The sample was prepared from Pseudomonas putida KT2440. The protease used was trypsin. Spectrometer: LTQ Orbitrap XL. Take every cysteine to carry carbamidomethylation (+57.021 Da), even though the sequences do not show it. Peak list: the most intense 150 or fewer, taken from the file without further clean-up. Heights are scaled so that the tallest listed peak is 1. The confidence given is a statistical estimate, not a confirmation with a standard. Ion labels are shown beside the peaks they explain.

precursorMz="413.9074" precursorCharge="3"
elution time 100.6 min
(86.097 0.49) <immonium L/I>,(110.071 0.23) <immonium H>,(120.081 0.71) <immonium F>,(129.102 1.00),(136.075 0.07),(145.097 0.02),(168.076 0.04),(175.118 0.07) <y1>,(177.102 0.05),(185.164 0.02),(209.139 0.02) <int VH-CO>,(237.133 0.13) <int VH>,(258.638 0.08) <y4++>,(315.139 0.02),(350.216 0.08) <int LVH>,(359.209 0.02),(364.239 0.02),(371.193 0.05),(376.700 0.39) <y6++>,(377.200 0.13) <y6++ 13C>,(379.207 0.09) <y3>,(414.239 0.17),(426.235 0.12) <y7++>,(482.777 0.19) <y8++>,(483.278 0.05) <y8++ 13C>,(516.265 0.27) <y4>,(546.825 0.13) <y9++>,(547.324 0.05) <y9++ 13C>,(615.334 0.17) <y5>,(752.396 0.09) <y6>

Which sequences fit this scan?
FKLVHVHFGR - 0.99

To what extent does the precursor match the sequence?
The error is -2.6 ppm, given a calculated m/z of 413.9085.

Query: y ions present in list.
y1, y3, y4, y5, y6, y7, y8 and y9.

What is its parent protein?
Poly(A) polymerase I (pcnB, Q88DX1), residues 100 to 109.

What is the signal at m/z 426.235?
Peak at m/z 426.235, assigned y7++: the last 7 residues (VHVHFGR), charge 2+.